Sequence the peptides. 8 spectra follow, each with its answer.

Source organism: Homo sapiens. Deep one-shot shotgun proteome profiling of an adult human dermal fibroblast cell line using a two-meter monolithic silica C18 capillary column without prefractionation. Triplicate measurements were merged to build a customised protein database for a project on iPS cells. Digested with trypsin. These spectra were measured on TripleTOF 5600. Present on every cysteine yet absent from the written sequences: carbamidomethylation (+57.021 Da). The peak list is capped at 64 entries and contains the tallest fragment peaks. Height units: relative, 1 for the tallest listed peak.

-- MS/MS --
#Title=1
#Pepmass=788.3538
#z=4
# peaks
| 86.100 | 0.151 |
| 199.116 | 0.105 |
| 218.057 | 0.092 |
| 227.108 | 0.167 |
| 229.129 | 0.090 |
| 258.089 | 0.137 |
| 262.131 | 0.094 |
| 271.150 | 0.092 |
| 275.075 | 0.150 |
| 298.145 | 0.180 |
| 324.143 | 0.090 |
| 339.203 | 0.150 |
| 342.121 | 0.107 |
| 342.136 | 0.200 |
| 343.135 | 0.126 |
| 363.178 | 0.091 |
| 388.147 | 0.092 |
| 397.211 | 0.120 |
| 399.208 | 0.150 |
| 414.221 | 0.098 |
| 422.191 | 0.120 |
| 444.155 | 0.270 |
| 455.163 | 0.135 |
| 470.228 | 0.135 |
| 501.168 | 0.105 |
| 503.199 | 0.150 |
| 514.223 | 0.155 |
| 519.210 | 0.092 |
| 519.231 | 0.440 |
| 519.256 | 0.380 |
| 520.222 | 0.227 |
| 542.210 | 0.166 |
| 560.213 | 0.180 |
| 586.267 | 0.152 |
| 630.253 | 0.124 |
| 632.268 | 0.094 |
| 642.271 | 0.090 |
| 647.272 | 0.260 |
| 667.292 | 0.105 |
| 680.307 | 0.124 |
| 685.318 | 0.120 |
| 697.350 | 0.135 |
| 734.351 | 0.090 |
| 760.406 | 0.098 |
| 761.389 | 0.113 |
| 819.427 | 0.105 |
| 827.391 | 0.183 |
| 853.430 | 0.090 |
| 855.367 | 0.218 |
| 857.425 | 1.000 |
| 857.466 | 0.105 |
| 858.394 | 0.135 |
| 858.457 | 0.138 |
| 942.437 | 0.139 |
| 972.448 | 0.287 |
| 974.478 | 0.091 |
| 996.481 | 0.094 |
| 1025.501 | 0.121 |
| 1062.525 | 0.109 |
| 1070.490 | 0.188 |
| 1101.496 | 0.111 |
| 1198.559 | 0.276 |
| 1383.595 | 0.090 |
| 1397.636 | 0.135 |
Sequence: GCGLGDVPVSQPCGEGIAPTPEDPLQPSCR
Estimated confidence: 90%
Error: -11.3 ppm; Bonds covered: 10 of 29; From protein: Protein AHNAK2 (AHNAK2, Q8IVF2)
Explained peaks: b2 = 218.06, internal-PLQ = 339.20, internal-PCGE = 444.16, y4 = 519.23, b6-H2O = 542.21, b6 = 560.21, y13++ = 734.35, y7 = 857.43, b10 = 942.44, y8 = 972.45, b11 = 1070.49, y9 = 1101.50, y10 = 1198.56

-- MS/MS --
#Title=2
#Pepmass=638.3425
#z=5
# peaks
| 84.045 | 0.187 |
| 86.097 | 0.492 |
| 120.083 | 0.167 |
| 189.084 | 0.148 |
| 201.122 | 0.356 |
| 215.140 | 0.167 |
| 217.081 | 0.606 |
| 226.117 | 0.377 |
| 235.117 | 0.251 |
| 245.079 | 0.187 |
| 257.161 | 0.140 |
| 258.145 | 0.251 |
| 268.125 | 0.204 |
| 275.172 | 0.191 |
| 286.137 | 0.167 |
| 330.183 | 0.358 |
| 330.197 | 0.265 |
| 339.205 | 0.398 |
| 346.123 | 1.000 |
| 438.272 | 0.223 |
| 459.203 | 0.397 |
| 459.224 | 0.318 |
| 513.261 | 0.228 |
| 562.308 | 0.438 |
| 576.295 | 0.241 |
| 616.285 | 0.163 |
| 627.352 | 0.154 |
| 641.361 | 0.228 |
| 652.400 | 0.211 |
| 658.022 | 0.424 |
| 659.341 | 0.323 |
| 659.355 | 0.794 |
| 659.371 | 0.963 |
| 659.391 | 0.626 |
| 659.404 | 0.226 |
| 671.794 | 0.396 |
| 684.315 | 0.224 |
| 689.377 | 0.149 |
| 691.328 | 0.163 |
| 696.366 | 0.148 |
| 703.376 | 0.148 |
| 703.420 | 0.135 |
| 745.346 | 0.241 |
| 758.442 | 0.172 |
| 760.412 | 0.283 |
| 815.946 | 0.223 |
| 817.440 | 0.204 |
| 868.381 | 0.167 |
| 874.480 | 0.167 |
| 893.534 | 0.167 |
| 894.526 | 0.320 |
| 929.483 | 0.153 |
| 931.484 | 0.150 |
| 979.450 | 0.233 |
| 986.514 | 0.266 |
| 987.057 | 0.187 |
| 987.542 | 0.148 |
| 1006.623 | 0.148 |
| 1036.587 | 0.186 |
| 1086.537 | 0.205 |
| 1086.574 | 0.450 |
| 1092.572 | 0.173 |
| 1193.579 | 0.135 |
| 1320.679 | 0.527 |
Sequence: TDELPQLVTLPHPNLHGPEILDVPSTVQK
Estimated confidence: 90%
Error: -5.1 ppm; Bonds covered: 8 of 28; From protein: Fibronectin (FN1, P02751)
Explained peaks: imm E-H2O = 84.05, imm L/I = 86.10, a2 = 189.08, b2 = 217.08, y2-H2O = 257.16, y2-NH3 = 258.15, y2 = 275.17, internal-PST = 286.14, y6++ = 330.18, b3 = 346.12, internal-PQLV = 438.27, b4 = 459.20, internal-PSTVQ = 513.26, y6-H2O = 641.36, internal-PQLVTL = 652.40, y6 = 659.37, b6 = 684.32, y7 = 758.44, y14++ = 760.41, b10-H2O = 1092.57

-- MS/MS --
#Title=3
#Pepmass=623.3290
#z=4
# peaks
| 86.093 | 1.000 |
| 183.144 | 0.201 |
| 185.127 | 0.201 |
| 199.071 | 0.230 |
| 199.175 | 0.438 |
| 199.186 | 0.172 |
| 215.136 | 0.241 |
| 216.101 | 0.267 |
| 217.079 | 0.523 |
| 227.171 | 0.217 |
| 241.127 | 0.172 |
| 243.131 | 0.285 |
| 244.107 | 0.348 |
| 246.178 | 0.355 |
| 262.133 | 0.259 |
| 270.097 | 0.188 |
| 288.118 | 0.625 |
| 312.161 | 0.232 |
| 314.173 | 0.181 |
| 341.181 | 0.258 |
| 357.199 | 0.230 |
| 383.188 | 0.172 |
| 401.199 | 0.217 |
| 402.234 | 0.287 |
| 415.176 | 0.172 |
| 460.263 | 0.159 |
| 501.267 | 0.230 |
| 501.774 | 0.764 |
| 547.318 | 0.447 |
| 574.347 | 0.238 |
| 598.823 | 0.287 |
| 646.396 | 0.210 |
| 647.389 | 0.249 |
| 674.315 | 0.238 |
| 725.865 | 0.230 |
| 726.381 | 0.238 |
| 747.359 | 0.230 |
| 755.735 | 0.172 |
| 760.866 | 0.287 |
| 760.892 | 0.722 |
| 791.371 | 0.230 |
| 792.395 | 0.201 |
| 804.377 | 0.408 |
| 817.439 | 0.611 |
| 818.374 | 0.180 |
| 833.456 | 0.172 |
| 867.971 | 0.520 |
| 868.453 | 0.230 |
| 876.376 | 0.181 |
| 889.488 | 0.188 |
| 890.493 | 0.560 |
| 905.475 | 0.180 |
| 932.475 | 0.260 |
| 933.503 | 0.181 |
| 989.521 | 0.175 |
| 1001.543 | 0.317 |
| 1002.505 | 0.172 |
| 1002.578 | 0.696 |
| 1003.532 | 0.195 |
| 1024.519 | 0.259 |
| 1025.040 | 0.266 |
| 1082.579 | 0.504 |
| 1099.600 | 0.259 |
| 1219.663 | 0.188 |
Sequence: ILSEALETLATEHHELEQSLVK
Estimated confidence: 90%
Error: -5.8 ppm; Bonds covered: 10 of 21; From protein: Oxysterol-binding protein-related protein 1 (OSBPL1A, Q9BXW6)
Explained peaks: y4-NH3++ = 215.14, y2 = 246.18, internal-SEA = 288.12, internal-EAL = 314.17, y5 = 574.35, y19+++ = 726.38, y13++ = 760.89, y14++ = 817.44, y15++ = 867.97, y16++ = 932.48, y18++ = 1024.52, y9 = 1082.58, y10 = 1219.66

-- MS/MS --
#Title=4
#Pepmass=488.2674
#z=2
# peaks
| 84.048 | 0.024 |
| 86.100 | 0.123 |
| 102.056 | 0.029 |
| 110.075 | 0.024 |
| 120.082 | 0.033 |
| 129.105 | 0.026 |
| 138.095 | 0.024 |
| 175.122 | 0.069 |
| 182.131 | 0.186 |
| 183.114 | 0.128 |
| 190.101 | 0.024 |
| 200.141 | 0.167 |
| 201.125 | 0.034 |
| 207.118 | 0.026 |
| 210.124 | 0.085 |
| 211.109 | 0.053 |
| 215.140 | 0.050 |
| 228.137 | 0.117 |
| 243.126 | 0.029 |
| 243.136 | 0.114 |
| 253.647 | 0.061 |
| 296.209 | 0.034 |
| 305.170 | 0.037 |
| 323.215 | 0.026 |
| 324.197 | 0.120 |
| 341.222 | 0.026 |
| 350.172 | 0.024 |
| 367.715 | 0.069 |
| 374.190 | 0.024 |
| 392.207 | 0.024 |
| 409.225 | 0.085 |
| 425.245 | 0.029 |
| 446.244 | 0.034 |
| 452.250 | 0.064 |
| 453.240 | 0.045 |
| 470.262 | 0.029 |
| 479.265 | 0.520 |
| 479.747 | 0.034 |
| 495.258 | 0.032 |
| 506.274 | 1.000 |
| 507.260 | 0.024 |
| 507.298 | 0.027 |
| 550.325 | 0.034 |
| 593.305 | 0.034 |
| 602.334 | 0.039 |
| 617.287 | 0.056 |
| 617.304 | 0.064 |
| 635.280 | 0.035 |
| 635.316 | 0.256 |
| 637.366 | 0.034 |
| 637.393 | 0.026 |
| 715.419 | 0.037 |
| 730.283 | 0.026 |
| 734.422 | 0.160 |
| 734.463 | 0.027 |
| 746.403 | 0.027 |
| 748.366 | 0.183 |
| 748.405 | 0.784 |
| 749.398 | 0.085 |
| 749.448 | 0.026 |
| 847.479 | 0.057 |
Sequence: QVLEPSFR
Estimated confidence: 99%
Error: +1.8 ppm; Bonds covered: 6 of 7; From protein: Elongation factor 1-gamma (EEF1G, P26641)
Explained peaks: imm L/I = 86.10, imm E = 102.06, imm F = 120.08, y1 = 175.12, a2 = 200.14, b2-H2O = 210.12, b2-NH3 = 211.11, internal-LE-CO = 215.14, b2 = 228.14, internal-LE = 243.14, y4++ = 253.65, b3-H2O = 323.22, b3-NH3 = 324.20, b3 = 341.22, y3 = 409.23, b4-H2O = 452.25, b4-NH3 = 453.24, b4 = 470.26, precursor-H2O++ = 479.27, y4 = 506.27, y5-H2O = 617.30, y5 = 635.32, y6 = 748.41, y7 = 847.48

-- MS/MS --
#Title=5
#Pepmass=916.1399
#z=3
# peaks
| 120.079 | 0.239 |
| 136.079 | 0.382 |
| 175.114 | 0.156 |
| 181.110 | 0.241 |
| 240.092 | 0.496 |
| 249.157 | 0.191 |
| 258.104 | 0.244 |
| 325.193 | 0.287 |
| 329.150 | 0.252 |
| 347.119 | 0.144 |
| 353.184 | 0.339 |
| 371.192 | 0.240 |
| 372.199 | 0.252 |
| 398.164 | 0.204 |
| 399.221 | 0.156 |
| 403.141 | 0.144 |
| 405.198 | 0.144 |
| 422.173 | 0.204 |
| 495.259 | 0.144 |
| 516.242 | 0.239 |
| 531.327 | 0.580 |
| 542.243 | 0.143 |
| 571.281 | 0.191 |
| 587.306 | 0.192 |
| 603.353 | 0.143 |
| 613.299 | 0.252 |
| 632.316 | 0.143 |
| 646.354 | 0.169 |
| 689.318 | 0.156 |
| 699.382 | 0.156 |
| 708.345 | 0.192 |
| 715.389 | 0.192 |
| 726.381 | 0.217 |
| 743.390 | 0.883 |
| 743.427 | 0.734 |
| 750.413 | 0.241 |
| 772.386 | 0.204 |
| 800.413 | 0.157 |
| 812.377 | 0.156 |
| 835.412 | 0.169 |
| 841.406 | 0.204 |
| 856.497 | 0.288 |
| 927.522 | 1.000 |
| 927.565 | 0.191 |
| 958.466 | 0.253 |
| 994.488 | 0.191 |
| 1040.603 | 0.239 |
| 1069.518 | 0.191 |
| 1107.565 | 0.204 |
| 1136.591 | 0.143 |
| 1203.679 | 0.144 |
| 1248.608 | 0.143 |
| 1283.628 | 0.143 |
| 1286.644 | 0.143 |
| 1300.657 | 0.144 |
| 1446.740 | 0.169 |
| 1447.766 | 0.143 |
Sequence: EQLYQAIFHAVDQYLALPDVSLGR
Estimated confidence: 99%
Error: -5.4 ppm; Bonds covered: 12 of 23; From protein: Mucolipin-1 (MCOLN1, Q9GZU1)
Explained peaks: imm F = 120.08, b2-H2O = 240.09, b2 = 258.10, b3-H2O = 353.18, b3 = 371.19, y7++ = 372.20, b4-H2O = 516.24, y5 = 531.33, y6 = 646.35, b12++ = 708.35, y7-NH3 = 726.38, y7 = 743.39, b13++ = 772.39, y15-NH3++ = 800.41, y8 = 856.50, y9 = 927.52, y10 = 1040.60, y11 = 1203.68, b11-NH3 = 1283.63, b23++ = 1286.64, b11 = 1300.66, y13 = 1446.74

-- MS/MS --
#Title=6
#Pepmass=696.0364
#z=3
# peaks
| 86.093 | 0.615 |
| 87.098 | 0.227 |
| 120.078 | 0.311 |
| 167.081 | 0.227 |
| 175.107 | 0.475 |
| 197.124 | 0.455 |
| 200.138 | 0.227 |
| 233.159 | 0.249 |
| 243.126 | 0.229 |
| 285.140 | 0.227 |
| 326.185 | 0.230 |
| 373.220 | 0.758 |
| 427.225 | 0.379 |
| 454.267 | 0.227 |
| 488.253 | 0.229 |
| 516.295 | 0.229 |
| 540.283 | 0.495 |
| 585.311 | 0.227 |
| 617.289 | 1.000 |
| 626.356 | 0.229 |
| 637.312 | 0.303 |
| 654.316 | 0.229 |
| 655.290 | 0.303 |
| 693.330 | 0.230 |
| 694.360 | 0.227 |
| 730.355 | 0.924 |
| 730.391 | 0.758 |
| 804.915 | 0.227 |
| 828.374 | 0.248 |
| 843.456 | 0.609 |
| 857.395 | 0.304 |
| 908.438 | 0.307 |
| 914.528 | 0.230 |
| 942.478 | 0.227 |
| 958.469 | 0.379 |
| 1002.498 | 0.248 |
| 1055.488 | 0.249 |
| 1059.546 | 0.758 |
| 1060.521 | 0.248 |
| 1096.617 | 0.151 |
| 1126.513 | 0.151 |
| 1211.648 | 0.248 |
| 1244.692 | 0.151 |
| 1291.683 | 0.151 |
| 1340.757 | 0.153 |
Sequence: IFPSLELNITDLLEDTPR
Estimated confidence: 90%
Error: -5.8 ppm; Bonds covered: 6 of 17; From protein: Ubiquitin carboxyl-terminal hydrolase CYLD (CYLD, Q9NQC7)
Explained peaks: imm F = 120.08, y3 = 373.22, b4-H2O = 427.23, y4 = 488.25, y5 = 617.29, y7 = 843.46, y8 = 958.47, y9 = 1059.55

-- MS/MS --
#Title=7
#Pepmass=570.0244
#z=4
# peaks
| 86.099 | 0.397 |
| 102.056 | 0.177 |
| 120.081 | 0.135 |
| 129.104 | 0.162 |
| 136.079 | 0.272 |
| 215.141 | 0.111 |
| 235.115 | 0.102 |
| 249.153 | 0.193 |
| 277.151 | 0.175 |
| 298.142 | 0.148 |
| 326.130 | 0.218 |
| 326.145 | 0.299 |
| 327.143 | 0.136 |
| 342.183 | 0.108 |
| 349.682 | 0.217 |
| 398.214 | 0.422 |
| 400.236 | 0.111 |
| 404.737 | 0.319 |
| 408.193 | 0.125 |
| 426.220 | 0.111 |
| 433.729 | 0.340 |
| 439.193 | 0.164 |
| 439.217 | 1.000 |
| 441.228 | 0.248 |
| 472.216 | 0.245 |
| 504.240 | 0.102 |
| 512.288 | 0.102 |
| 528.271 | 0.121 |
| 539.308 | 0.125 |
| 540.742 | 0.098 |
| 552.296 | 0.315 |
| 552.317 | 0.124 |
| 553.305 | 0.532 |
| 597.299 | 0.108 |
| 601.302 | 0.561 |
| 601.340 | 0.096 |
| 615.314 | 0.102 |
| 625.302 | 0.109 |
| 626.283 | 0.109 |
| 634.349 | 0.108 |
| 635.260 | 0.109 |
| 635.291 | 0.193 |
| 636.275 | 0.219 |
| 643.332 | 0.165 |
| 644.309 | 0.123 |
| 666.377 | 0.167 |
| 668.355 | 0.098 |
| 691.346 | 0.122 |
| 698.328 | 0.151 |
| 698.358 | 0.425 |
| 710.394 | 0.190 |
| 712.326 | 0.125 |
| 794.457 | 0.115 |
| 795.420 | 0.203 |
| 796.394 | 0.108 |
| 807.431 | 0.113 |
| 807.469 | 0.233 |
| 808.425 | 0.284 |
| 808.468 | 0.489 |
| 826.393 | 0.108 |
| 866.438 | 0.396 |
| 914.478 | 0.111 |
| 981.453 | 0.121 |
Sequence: YIMVPSGNMGVFDPTEIHNR
Estimated confidence: 90%
Error: -1.5 ppm; Bonds covered: 7 of 19; From protein: Protein cornichon homolog 4 (CNIH4, Q9P003)
Explained peaks: imm L/I = 86.10, imm E = 102.06, imm F = 120.08, b2 = 277.15, b3 = 408.19, y3 = 426.22, y7++ = 433.73, y4 = 539.31, y5 = 668.36, b6 = 691.35, y7 = 866.44

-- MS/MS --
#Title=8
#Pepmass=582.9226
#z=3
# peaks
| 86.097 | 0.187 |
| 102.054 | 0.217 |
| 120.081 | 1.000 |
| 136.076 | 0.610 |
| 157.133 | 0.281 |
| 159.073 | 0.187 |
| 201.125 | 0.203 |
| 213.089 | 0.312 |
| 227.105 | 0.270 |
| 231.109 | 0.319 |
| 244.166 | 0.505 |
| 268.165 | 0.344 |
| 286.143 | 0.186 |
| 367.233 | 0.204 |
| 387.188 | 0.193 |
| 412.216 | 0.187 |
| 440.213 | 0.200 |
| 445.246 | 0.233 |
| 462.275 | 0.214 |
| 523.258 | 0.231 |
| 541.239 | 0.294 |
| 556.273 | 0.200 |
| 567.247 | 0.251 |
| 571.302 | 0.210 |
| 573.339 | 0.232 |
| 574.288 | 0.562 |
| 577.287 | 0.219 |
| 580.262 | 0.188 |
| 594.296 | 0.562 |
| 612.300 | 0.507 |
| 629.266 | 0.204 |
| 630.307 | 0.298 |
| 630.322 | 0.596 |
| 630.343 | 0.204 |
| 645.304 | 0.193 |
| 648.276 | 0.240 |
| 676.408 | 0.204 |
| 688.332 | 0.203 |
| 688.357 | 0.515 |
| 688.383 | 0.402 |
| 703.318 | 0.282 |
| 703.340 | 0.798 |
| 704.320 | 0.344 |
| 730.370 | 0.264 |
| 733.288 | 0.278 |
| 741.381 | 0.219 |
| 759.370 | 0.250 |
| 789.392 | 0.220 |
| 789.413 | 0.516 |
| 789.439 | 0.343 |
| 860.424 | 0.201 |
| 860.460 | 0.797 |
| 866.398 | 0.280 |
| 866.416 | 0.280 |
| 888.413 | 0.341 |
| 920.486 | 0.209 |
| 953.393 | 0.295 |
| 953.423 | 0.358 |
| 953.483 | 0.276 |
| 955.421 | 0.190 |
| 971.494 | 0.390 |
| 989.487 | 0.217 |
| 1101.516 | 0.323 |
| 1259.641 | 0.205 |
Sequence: GEVTEMFSYEESNPK
Estimated confidence: 99%
Error: +0.3 ppm; Bonds covered: 8 of 14; From protein: Signal peptide peptidase (HM13, Q8TCT9)
Explained peaks: imm E = 102.05, imm F = 120.08, imm Y = 136.08, y2 = 244.17, b3 = 286.14, b4 = 387.19, y4 = 445.25, y5-H2O = 556.27, y5 = 574.29, b6-H2O = 629.27, y6 = 703.32, y7 = 866.40, y8 = 953.42